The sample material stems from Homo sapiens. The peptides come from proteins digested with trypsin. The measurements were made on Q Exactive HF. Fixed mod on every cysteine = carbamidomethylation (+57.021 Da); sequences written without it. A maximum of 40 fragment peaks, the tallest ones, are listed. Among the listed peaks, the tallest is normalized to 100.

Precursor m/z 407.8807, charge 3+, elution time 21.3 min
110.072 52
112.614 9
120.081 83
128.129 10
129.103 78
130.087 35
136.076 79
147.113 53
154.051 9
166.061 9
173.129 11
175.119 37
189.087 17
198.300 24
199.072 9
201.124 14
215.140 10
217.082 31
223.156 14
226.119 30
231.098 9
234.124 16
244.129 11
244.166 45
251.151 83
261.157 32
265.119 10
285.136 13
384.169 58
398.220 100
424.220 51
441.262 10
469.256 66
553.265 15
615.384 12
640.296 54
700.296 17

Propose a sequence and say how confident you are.
LHFAISEYNK (firm, 99%)

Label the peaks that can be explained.
147.113 is y_1, 261.157 is y_2, 424.220 is y_3, 553.265 is y_4, 640.296 is y_5, 251.151 is b_2, 398.220 is b_3, 469.256 is b_4, 129.103 is y_1-18, 130.087 is y_1-17, 244.129 is y_2-17, 223.156 is a_2, 441.262 is a_4, 173.129 is IS-28 internal, 189.087 is SE-28 internal, 199.072 is SE-18 internal, 201.124 is IS internal, 217.082 is SE internal, 285.136 is HF internal, 110.072 is imm. H, 120.081 is imm. F, 136.076 is imm. Y

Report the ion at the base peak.
m/z 398.220 = b_3; the first 3 residues (LHF), charge 1+.

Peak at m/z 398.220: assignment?
The ion b_3 gives the peak at m/z 398.220; it corresponds to the first 3 residues (LHF), charge 1+.